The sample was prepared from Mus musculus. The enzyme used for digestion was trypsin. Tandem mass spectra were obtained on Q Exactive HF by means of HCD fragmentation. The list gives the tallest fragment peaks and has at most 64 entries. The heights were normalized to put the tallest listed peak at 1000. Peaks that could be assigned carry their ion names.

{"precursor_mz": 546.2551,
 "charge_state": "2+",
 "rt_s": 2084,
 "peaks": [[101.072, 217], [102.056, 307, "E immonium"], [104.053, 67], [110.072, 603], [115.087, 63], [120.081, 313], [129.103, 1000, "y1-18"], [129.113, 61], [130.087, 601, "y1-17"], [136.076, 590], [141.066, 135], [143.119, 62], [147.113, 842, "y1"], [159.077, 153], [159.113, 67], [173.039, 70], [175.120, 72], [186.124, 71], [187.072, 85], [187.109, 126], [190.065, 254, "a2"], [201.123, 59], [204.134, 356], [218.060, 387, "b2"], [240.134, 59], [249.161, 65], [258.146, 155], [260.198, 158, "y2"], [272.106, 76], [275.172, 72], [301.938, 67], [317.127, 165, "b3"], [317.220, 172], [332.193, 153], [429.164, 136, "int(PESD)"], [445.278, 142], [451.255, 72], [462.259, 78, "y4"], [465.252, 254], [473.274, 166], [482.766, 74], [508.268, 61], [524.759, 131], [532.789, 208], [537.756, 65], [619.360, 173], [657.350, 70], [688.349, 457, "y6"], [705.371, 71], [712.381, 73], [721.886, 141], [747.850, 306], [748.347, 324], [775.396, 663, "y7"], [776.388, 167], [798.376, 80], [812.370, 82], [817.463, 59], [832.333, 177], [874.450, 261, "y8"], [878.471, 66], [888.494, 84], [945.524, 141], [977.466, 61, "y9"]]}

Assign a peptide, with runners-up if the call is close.
1. NCVSPESDIK, probability 99%

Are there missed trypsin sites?
None present.

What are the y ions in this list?
y1, y2, y4, y6, y7, y8 and y9.